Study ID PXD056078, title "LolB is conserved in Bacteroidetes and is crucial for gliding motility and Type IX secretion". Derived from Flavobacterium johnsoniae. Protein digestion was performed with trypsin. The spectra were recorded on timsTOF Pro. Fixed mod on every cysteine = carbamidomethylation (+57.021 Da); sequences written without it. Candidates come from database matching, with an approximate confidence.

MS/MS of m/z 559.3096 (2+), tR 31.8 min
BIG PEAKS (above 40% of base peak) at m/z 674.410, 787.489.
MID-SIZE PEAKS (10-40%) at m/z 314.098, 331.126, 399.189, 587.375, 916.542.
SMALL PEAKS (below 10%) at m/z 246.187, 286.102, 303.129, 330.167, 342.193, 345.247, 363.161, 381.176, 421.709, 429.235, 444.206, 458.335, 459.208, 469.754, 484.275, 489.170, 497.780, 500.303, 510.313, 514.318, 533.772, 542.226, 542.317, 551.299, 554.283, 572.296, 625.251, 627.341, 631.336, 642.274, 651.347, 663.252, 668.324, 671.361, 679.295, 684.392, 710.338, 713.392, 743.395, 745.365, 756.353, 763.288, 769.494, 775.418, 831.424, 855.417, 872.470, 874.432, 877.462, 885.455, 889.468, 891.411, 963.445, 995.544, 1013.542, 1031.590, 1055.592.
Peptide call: SNELSEIVVK (99%)
Mods: none
Molecular formula: C48H84N12O18
Calculated mass: 1116.6027 Da
Explained intensity: 63%
Bond coverage: 6 of 9
Measured neutral mass: 1116.605 Da
Specificity: one end was not made by the enzyme
Residues whose order the peaks leave open: S1-N2, V8-K10
Annotation: [(303.129, "a3"), (314.098, "b3-NH3"), (330.167, "ELS internal"), (331.126, "b3"), (345.247, "y3"), (429.235, "SEIV internal"), (444.206, "b4"), (458.335, "y4"), (459.208, "ELSE internal"), (587.375, "y5"), (642.274, "b6-H2O"), (674.410, "y6"), (756.353, "b7-NH3"), (769.494, "y7-H2O"), (787.489, "y7"), (855.417, "b8-NH3"), (916.542, "y8"), (1013.542, "y9-NH3")]